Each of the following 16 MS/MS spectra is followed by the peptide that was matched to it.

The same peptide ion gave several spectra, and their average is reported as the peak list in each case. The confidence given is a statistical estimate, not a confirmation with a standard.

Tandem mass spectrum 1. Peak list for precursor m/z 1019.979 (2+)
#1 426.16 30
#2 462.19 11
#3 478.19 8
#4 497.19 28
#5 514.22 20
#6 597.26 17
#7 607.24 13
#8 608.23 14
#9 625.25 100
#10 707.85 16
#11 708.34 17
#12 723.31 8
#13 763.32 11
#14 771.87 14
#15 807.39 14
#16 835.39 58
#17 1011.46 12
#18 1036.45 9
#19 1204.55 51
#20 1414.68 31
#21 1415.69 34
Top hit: FYDAQPLPASSVADDWTR
ID confidence: 90%
Stretches of unproven order: F1-D3, P6-L7, P8-A9, S10-V12, A13-R18
Identified fragments:
  426.16 b(3)
  478.19 internal YDAQ
  497.19 b(4)
  597.26 a(5)
  607.24 b(5)-H2O
  608.23 b(5)-NH3
  625.25 b(5)
  707.85 y(13)++
  708.34 y(13)++ M+1
  763.32 y(6)
  771.87 y(14)++
  807.39 y(15)++
  835.39 b(7)
  1011.46 parent-NH3++
  1036.45 y(9)
  1204.55 y(11)
  1414.68 y(13)
  1415.69 y(13) M+1

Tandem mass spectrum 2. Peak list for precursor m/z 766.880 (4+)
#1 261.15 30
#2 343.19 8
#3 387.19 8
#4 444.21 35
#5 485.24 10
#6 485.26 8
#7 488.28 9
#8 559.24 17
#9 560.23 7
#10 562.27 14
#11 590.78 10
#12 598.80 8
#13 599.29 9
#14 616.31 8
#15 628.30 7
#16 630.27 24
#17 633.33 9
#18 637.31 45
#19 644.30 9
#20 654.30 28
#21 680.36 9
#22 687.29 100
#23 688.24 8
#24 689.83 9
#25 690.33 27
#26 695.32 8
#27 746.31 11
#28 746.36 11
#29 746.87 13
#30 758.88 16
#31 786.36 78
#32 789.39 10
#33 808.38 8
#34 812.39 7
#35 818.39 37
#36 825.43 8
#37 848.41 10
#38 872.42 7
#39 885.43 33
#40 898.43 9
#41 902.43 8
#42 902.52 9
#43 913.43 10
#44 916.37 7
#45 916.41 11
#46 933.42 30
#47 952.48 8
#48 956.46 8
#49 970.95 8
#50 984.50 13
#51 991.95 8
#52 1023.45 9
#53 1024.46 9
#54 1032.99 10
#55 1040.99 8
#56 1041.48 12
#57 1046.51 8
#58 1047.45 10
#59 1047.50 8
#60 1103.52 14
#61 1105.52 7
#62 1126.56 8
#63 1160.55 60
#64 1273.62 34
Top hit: GPSESHLDSLVGQALFGDGAAAVVVGADPDGR
ID confidence: 90%
Stretches of unproven order: G1-L10, V11-Q13, F16-G17, D18-A20, P29-R32
Identified fragments:
  261.15 internal LF
  444.21 y(4)
  559.24 y(5)
  590.78 y(13)-NH3++
  630.27 y(6)
  654.30 b(13)++
  687.29 y(7)
  689.83 b(14)++
  746.36 b(15)++
  746.87 b(15)++ M+1
  786.36 y(8)
  848.41 b(17)++
  885.43 y(9)
  984.50 y(10)
  1023.45 b(10)
  1024.46 b(10) M+1
  1040.99 b(22)++
  1041.48 b(22)++ M+1
  1126.56 y(12)

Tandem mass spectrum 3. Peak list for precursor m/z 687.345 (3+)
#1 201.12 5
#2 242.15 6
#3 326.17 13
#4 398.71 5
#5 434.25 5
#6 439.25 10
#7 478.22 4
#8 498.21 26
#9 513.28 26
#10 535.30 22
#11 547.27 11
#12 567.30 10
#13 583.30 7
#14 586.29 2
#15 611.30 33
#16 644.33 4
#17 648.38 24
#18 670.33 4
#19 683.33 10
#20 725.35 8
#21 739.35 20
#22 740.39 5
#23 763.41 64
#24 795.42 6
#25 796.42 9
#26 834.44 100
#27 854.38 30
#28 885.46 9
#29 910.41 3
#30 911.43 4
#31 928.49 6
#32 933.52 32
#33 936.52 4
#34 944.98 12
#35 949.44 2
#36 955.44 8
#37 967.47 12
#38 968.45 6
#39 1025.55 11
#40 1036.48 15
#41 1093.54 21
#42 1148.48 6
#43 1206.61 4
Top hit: GDPDLLQDIC(+57.02)VADLTSTVK
ID confidence: 99%
Stretches of unproven order: G1-L5, S16-K19
Identified fragments:
  201.12 internal TV
  242.15 internal LQ
  326.17 internal PDL
  434.25 y(4)
  439.25 internal PDLL
  498.21 b(5)
  535.30 y(5)
  547.27 y(10)++
  567.30 internal PDLLQ
  583.30 a(6)
  611.30 b(6)
  648.38 y(6)
  725.35 y(13)++
  739.35 b(7)
  763.41 y(7)
  834.44 y(8)
  854.38 b(8)
  933.52 y(9)
  949.44 b(9)-H2O
  967.47 b(9)
  968.45 b(9) M+1
  1093.54 y(10)
  1206.61 y(11)

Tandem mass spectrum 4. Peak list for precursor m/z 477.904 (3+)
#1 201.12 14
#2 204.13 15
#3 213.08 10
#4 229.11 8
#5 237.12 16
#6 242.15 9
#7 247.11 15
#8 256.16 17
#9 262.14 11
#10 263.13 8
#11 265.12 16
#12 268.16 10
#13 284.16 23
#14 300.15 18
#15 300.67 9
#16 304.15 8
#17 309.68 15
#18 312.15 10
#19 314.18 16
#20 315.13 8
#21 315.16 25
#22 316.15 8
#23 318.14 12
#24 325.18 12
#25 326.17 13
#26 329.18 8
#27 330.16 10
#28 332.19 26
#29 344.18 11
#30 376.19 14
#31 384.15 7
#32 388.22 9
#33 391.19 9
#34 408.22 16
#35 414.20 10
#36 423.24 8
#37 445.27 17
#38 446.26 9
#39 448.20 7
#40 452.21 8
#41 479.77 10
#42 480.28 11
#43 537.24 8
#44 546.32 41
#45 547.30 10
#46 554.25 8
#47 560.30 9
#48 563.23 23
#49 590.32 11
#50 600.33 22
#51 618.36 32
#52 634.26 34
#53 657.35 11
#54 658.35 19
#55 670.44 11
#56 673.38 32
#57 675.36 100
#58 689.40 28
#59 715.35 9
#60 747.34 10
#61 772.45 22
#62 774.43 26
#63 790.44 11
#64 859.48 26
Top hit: EGQSIGIIADGEDK
ID confidence: 90%
Stretches of unproven order: E1-Q3, S4-I7, D13-K14
Identified fragments:
  262.14 y(2)
  315.13 b(3)
  384.15 b(4)-H2O
  391.19 y(3)
  448.20 y(4)
  554.25 b(6)-H2O
  563.23 y(5)
  634.26 y(6)
  747.34 y(7)

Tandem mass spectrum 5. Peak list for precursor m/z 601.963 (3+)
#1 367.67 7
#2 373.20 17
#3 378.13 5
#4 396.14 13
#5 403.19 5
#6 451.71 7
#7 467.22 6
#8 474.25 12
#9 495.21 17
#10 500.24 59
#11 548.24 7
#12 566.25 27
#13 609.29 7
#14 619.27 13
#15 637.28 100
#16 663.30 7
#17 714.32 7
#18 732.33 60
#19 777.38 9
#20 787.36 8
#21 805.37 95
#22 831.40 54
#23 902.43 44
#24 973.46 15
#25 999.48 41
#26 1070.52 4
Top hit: EEHVAAPAPAVEETPEK
ID confidence: 99%
Stretches of unproven order: E1-H3, P15-K17
Identified fragments:
  367.67 b(7)++
  373.20 y(3)
  378.13 b(3)-H2O
  396.14 b(3)
  403.19 b(8)++
  451.71 b(9)++
  467.22 a(4)
  474.25 y(4)
  495.21 b(4)
  500.24 y(9)++
  548.24 b(5)-H2O
  566.25 b(5)
  609.29 a(6)
  619.27 b(6)-H2O
  637.28 b(6)
  714.32 y(6)-H2O
  732.33 y(6)
  777.38 a(8)
  787.36 b(8)-H2O
  805.37 b(8)
  831.40 y(7)
  902.43 parent++
  973.46 b(10)
  999.48 y(9)
  1070.52 y(10)

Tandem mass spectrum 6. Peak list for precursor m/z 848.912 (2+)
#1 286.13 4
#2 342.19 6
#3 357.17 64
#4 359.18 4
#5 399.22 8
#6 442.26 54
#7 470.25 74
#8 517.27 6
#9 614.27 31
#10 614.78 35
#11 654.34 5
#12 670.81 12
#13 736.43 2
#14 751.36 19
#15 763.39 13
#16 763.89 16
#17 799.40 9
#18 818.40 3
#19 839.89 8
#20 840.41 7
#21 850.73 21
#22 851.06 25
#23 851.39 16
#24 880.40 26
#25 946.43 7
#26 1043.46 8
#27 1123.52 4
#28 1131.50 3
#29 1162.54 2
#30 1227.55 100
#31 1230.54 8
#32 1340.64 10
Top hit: GIADLPSYESFDLNR
ID confidence: 90%
Stretches of unproven order: G1-D4, P6-S7, S10-F11, D12-R15
Identified fragments:
  357.17 b(4)
  442.26 a(5)
  470.25 b(5)
  517.27 y(4)
  614.27 y(10)++
  614.78 y(10)++ M+1
  654.34 b(7)
  670.81 y(11)++
  751.36 y(6)
  799.40 b(8)-H2O
  839.89 parent-H2O++
  840.41 parent-H2O++ M+1
  880.40 y(7)
  946.43 b(9)
  1043.46 y(8)
  1162.54 b(11)-H2O
  1227.55 y(10)
  1340.64 y(11)

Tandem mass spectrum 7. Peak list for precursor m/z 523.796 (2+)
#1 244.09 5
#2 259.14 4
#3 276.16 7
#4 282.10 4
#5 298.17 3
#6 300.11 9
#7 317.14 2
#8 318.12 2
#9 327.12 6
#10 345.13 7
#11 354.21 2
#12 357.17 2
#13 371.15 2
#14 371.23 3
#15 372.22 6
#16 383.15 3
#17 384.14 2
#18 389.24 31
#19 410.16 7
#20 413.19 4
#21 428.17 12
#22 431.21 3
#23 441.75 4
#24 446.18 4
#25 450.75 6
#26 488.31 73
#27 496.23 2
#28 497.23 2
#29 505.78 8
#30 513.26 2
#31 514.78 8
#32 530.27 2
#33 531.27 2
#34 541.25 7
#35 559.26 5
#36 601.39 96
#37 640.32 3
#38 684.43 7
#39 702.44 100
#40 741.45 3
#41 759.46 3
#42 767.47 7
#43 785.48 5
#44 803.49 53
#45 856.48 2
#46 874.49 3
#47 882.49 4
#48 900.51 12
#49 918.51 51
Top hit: GADTTLVLTR
ID confidence: 99%
Stretches of unproven order: G1-A2, T9-R10
Identified fragments:
  244.09 b(3)
  259.14 y(2)-NH3
  276.16 y(2)
  300.11 internal DTT-H2O
  317.14 a(4)
  318.12 internal DTT
  327.12 b(4)-H2O
  345.13 b(4)
  371.23 y(3)-H2O
  372.22 y(3)-NH3
  389.24 y(3)
  428.17 b(5)-H2O
  431.21 internal DTTL
  446.18 b(5)
  450.75 y(8)-H2O++
  488.31 y(4)
  514.78 parent-H2O++
  531.27 a(6)
  541.25 b(6)-H2O
  559.26 b(6)
  601.39 y(5)
  640.32 b(7)-H2O
  684.43 y(6)-H2O
  702.44 y(6)
  785.48 y(7)-H2O
  803.49 y(7)
  900.51 y(8)-H2O
  918.51 y(8)

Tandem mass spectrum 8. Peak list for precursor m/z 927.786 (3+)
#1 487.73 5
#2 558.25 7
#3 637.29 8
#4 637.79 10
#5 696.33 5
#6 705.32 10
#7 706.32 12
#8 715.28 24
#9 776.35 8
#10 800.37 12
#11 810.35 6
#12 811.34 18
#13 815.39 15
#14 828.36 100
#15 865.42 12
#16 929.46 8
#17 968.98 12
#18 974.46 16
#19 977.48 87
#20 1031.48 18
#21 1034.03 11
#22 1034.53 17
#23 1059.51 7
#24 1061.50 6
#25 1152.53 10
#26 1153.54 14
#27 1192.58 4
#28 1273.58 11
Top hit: GNDLEGEIPQVGSLVNQGPTAFDGNPR
ID confidence: 90%
Stretches of unproven order: G1-E7, P9-V11, G12-V15, N16-Q17, P19-A21, D23-R27
Identified fragments:
  487.73 y(9)++
  558.25 y(5)
  637.29 y(12)++
  637.79 y(12)++ M+1
  705.32 y(6)
  715.28 b(7)
  800.37 a(8)
  810.35 b(8)-H2O
  811.34 b(8)-NH3
  815.39 y(16)++
  828.36 b(8)
  974.46 y(9)
  977.48 y(19)++
  1031.48 y(10)
  1034.03 y(20)++
  1034.53 y(20)++ M+1
  1152.53 b(11)
  1153.54 b(11) M+1
  1273.58 y(12)

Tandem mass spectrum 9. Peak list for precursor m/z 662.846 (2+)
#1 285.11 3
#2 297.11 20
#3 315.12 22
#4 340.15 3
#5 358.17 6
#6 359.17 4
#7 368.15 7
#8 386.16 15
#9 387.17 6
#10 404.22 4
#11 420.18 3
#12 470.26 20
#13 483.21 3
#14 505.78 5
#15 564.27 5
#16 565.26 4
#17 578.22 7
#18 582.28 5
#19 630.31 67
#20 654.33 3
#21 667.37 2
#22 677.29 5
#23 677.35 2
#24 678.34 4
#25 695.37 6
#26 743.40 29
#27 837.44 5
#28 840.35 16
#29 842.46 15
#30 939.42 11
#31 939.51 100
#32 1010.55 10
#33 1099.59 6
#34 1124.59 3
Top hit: EANAPVLPETQR
ID confidence: 99%
Stretches of unproven order: E1-A2, P8-E9, T10-R12
Identified fragments:
  297.11 b(3)-H2O
  315.12 b(3)
  358.17 a(4)
  368.15 b(4)-H2O
  386.16 b(4)
  404.22 y(3)
  470.26 y(8)++
  483.21 b(5)
  505.78 y(9)++
  564.27 b(6)-H2O
  582.28 b(6)
  630.31 y(5)
  654.33 parent-NH3++
  667.37 a(7)
  677.35 b(7)-H2O
  678.34 b(7)-NH3
  695.37 b(7)
  743.40 y(6)
  842.46 y(7)
  939.51 y(8)
  1010.55 y(9)
  1124.59 y(10)

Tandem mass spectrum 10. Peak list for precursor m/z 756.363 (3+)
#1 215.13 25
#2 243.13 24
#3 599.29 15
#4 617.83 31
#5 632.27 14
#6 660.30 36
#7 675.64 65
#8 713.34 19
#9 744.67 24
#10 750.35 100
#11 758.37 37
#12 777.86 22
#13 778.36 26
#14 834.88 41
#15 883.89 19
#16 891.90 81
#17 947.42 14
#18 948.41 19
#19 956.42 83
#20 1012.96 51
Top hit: ELLENNC(+57.02)C(+57.02)PVHLKPC(+57.02)VER
ID confidence: 90%
Stretches of unproven order: E1-L2, P9-K13, P14-R18
Identified fragments:
  215.13 a(2)
  243.13 b(2)
  599.29 b(5)
  617.83 y(10)++
  660.30 y(5)
  675.64 y(16)+++
  713.34 b(6)
  750.35 parent-H2O+++
  777.86 y(12)++
  778.36 y(12)++ M+1
  834.88 y(13)++
  891.90 y(14)++
  947.42 y(15)-H2O++
  956.42 y(15)++
  1012.96 y(16)++

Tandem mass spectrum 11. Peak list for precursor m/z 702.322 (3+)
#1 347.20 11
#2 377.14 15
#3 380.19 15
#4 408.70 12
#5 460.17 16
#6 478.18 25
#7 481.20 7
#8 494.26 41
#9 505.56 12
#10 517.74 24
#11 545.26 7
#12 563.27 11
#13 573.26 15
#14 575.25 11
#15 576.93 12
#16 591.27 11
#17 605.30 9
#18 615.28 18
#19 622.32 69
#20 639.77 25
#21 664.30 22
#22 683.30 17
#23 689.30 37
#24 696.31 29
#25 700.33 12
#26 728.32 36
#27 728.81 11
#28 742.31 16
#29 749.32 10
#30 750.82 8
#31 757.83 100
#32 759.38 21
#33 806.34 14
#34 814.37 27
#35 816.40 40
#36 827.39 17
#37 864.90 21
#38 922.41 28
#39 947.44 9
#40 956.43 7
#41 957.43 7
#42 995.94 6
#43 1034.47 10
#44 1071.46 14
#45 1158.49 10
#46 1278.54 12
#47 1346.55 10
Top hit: GGFDTIHVEDSMGHQFATR
ID confidence: 99%
Stretches of unproven order: A17-R19
Identified fragments:
  347.20 y(3)
  377.14 b(4)
  380.19 y(6)++
  408.70 y(7)++
  460.17 b(5)-H2O
  478.18 b(5)
  481.20 internal HVED
  494.26 y(4)
  517.74 y(9)++
  563.27 a(6)
  573.26 b(6)-H2O
  575.25 y(10)++
  591.27 b(6)
  605.30 y(5)-NH3
  615.28 y(16)+++
  622.32 y(5)
  639.77 y(11)++
  664.30 y(17)+++
  683.30 y(18)+++
  689.30 y(12)++
  696.31 parent-H2O+++
  700.33 a(7)
  728.32 b(7)
  742.31 b(14)++
  749.32 y(13)-NH3++
  757.83 y(13)++
  759.38 y(6)
  806.34 b(15)++
  814.37 y(14)++
  816.40 y(7)
  827.39 b(8)
  864.90 y(15)++
  922.41 y(16)++
  947.44 y(8)
  956.43 b(9)
  957.43 b(9) M+1
  995.94 y(17)++
  1034.47 y(9)
  1071.46 b(10)
  1158.49 b(11)
  1278.54 y(11)
  1346.55 b(13)

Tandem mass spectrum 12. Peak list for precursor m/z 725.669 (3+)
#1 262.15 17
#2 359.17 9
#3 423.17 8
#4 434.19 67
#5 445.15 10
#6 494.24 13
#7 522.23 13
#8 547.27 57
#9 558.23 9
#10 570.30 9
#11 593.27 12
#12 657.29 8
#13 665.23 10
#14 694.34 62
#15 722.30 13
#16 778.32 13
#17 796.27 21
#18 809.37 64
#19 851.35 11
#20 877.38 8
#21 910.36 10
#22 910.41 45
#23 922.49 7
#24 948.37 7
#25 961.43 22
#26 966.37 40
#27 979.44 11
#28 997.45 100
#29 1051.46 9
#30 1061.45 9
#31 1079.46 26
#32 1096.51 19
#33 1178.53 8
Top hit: GIMGYAEEDLVSTDFLGDSR
ID confidence: 99%
Stretches of unproven order: G1-G4, G17-D18, S19-R20
Identified fragments:
  262.15 y(2)
  359.17 b(4)
  434.19 y(4)
  445.15 internal AEED
  494.24 a(5)
  522.23 b(5)
  547.27 y(5)
  593.27 b(6)
  694.34 y(6)
  722.30 b(7)
  809.37 y(7)
  851.35 b(8)
  910.41 y(8)
  948.37 b(9)-H2O
  966.37 b(9)
  979.44 y(9)-H2O
  997.45 y(9)
  1051.46 a(10)
  1061.45 b(10)-H2O
  1079.46 b(10)
  1096.51 y(10)
  1178.53 b(11)

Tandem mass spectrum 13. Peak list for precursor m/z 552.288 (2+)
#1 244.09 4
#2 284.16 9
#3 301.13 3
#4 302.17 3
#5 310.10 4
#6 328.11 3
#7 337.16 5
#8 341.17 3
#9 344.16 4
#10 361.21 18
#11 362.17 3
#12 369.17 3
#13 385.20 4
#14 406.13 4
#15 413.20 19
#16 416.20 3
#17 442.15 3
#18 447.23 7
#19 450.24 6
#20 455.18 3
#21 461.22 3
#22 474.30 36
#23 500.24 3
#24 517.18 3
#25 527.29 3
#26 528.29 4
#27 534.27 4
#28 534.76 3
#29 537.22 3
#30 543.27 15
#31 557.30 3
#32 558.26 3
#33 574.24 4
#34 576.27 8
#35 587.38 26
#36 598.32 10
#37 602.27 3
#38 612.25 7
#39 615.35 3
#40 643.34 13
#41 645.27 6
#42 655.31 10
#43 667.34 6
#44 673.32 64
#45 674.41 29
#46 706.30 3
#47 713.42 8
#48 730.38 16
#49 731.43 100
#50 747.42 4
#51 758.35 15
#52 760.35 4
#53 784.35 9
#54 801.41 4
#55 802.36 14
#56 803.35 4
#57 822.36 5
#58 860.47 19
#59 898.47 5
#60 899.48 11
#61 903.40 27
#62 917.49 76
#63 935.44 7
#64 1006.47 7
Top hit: GEGEGSIISVR
ID confidence: 99%
Stretches of unproven order: G1-E2, S9-R11
Identified fragments:
  244.09 b(3)
  361.21 y(3)
  450.24 y(9)-H2O++
  474.30 y(4)
  517.18 b(6)
  543.27 parent-H2O++
  587.38 y(5)
  612.25 b(7)-H2O
  674.41 y(6)
  713.42 y(7)-H2O
  731.43 y(7)
  860.47 y(8)
  899.48 y(9)-H2O
  917.49 y(9)

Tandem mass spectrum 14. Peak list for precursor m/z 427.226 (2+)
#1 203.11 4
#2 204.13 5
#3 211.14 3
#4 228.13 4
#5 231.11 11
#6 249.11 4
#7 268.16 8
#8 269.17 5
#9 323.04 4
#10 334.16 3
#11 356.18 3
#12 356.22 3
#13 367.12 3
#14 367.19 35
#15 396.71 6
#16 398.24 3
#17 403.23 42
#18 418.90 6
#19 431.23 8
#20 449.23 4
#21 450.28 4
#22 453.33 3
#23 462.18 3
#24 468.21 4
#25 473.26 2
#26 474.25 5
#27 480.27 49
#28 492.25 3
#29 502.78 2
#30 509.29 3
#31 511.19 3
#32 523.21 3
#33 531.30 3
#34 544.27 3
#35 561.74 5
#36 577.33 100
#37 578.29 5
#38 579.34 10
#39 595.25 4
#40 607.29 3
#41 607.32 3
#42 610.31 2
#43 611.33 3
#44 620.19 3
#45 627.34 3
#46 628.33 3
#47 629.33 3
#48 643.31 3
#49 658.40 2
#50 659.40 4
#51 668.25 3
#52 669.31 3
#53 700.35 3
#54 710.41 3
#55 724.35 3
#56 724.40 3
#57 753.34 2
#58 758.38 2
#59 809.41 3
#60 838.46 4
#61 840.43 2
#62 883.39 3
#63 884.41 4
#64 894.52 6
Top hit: EFPLGYK
ID confidence: 98%
Stretches of unproven order: Y6-K7
Identified fragments:
  211.14 internal PL
  268.16 internal PLG
  367.19 y(3)
  431.23 internal PLGY
  480.27 y(4)
  544.27 b(5)
  577.33 y(5)
  724.40 y(6)

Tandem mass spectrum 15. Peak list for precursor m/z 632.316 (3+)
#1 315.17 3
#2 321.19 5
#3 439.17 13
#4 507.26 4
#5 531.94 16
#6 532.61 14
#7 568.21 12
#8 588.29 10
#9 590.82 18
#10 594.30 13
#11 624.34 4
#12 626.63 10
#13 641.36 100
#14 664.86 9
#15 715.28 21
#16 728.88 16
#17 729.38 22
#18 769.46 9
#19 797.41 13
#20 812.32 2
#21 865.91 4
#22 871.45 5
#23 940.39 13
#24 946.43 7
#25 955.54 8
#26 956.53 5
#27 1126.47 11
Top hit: DWHEFPQWKPQGLAR
ID confidence: 99%
Stretches of unproven order: D1-W2, P10-R15
Identified fragments:
  321.19 y(6)++
  439.17 b(3)
  531.94 y(13)+++
  568.21 b(4)
  590.82 y(10)++
  624.34 y(6)-NH3
  626.63 parent-NH3+++
  641.36 y(6)
  715.28 b(5)
  728.88 y(12)++
  729.38 y(12)++ M+1
  769.46 y(7)
  797.41 y(13)++
  812.32 b(6)
  940.39 b(7)
  955.54 y(8)
  956.53 y(8) M+1
  1126.47 b(8)

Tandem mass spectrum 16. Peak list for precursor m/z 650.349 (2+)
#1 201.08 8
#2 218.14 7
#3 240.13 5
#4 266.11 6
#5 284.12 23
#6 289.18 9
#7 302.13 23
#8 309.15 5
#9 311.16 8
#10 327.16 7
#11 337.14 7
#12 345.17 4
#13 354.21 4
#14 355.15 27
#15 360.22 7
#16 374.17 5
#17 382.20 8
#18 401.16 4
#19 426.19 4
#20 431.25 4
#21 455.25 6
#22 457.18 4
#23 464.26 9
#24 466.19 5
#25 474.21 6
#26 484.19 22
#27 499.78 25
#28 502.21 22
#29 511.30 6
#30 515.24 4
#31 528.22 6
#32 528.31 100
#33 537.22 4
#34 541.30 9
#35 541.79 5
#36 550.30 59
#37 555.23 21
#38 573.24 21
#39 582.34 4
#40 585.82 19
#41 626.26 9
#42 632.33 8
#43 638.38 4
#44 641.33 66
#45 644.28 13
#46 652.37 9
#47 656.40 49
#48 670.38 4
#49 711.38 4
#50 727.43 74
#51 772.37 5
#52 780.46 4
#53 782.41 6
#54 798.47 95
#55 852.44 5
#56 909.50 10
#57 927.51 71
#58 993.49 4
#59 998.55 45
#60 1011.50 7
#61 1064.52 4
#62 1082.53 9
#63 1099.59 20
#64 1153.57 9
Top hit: EATAEAAKPAAAAK
ID confidence: 99%
Stretches of unproven order: none
Identified fragments:
  201.08 b(2)
  218.14 y(2)
  240.13 internal PAA
  284.12 b(3)-H2O
  289.18 y(3)
  302.13 b(3)
  311.16 internal PAAA
  355.15 b(4)-H2O
  360.22 y(4)
  382.20 internal PAAAA
  431.25 y(5)
  455.25 y(10)-H2O++
  464.26 y(10)++
  474.21 a(5)
  484.19 b(5)-H2O
  499.78 y(11)++
  502.21 b(5)
  528.31 y(6)
  541.30 y(12)-H2O++
  541.79 y(12)-H2O++ M+1
  550.30 y(12)++
  555.23 b(6)-H2O
  573.24 b(6)
  585.82 y(13)++
  626.26 b(7)-H2O
  641.33 parent-H2O++
  644.28 b(7)
  656.40 y(7)
  727.43 y(8)
  772.37 b(8)
  798.47 y(9)
  909.50 y(10)-H2O
  927.51 y(10)
  993.49 b(11)-H2O
  998.55 y(11)
  1011.50 b(11)
  1064.52 b(12)-H2O
  1082.53 b(12)
  1099.59 y(12)
  1153.57 b(13)

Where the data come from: Sample species: Zea mays. The peptide ions were fragmented by CID.